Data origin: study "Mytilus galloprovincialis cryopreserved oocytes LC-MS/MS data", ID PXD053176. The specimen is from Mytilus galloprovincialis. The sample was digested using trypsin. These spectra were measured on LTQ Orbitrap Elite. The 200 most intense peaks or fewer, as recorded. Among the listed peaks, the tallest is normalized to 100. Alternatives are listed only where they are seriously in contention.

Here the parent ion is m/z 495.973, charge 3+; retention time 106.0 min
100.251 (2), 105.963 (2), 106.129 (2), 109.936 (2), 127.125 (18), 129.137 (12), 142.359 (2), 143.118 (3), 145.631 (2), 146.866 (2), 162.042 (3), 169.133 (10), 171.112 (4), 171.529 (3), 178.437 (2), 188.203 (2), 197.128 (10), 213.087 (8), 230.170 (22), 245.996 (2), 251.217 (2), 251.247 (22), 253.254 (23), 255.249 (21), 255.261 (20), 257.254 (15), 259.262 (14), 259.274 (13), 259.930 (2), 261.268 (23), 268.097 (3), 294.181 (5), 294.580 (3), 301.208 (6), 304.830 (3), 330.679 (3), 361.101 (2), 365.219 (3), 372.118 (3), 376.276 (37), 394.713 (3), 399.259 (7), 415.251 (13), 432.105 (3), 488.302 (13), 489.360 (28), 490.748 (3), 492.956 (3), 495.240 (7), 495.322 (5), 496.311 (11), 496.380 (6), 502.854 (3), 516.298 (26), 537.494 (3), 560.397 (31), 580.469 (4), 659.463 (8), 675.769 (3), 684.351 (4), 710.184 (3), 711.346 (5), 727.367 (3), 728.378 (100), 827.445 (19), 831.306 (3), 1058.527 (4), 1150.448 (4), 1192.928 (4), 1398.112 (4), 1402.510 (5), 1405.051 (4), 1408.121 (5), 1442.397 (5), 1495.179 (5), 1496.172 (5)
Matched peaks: 376.28 = y_1+; 489.36 = y_2+; 560.40 = y_3+; 659.46 = y_4+; 301.21 = b_1+; 415.25 = b_2+; 516.30 = b_3+; 728.38 = b_5+; 827.45 = b_6+; 711.35 = b_5-NH3+; 488.30 = a_3+; 143.12 = internal-VA-CO; 171.11 = internal-VA; 213.09 = internal-PD; 230.17 = intact tag; 127.13 = reporter ion; 129.14 = reporter ion
Putative peptide: [TMT6plex]-ANTPDVVALK[TMT6plex] [high]
Chemical formula: C61[13C]8H118N14[15N]2O19 | Calculated mass: 1484.8968 Da | Neutral mass: 1484.897 Da | Residues the ladder does not order: P4-D5